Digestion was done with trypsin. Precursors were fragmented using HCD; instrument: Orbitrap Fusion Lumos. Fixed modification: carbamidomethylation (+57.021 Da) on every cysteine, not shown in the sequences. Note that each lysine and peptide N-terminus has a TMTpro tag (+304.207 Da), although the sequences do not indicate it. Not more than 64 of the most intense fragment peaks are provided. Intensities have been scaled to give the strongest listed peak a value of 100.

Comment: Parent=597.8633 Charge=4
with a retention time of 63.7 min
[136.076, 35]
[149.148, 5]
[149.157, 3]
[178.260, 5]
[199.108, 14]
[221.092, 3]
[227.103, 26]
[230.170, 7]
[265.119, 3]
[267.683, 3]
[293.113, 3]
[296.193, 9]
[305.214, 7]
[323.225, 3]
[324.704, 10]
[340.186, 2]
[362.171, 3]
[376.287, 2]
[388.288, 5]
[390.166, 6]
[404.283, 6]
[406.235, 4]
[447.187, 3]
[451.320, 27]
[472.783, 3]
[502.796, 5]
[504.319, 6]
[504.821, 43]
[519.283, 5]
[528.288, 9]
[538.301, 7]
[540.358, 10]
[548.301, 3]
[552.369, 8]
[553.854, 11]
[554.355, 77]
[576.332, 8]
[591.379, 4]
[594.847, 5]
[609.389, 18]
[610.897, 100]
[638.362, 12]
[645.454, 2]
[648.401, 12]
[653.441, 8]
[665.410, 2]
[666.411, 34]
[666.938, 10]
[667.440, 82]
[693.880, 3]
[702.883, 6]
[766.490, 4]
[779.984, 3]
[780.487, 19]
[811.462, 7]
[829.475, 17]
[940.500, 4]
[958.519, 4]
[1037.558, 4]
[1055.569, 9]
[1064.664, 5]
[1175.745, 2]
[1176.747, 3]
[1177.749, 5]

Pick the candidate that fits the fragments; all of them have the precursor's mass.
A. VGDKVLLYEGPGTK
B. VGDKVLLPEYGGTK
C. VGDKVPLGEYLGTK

VGDKVLLPEYGGTK, labeled B. Matched b and y ion counts: 11 for A, 15 for B and 7 for C.

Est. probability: 99%
Fragment ions:
136.076  immonium Y
199.108  int. PE-CO
221.092  int. YG
227.103  int. PE
265.119  int. EY-CO
267.683  y2-H2O++
293.113  int. EY
296.193  y3-H2O++
305.214  cleaved tag
324.704  y4-H2O++
340.186  int. LPE
376.287  a1
390.166  int. PEY
404.283  b1
406.235  y5-H2O++
447.187  int. PEYG
451.320  y1
504.821  b4++
519.283  y7-H2O++
528.288  y7++
552.369  y2
554.355  b5++
576.332  b3
591.379  y3-H2O
609.389  y3
610.897  b6++
648.401  y4-H2O
666.411  y4
667.440  b7++
780.487  b9++
811.462  y5-H2O
829.475  y5
940.500  y6-H2O
958.519  y6
1037.558  y7-H2O
1055.569  y7